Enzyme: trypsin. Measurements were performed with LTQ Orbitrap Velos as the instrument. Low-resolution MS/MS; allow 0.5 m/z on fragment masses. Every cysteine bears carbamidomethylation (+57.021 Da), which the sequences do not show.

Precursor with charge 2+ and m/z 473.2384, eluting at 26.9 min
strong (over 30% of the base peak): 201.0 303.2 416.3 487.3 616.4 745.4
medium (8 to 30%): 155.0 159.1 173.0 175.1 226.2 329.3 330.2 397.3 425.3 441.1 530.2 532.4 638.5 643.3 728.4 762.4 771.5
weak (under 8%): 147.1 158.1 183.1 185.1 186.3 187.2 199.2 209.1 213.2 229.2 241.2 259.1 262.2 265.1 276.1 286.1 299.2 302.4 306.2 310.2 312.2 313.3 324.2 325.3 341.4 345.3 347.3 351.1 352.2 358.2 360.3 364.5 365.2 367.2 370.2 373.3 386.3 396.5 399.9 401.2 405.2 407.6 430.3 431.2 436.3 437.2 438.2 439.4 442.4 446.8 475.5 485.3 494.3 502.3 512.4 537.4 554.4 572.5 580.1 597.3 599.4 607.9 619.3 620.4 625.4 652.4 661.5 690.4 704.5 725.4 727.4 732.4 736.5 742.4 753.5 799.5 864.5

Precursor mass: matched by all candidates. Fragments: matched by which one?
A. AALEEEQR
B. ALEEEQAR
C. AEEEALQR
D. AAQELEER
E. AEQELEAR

AEEEALQR, listed as C. The number of matched b and y ions is 7 for A, 5 for B, 13 for C, 4 for D and 7 for E.

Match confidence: near certain, 99%
Assigned peaks: a2 at 173.0; y1 at 175.1; b2-H2O at 183.1; b2 at 201.0; y2 at 303.2; b3-H2O at 312.2; b3 at 330.2; y3 at 416.3; b4-H2O at 441.1; y4 at 487.3; b5 at 530.2; y5-NH3 at 599.4; y5 at 616.4; b6-H2O at 625.4; b6 at 643.3; y6-H2O at 727.4; y6-NH3 at 728.4; y6 at 745.4; b7-H2O at 753.5; b7 at 771.5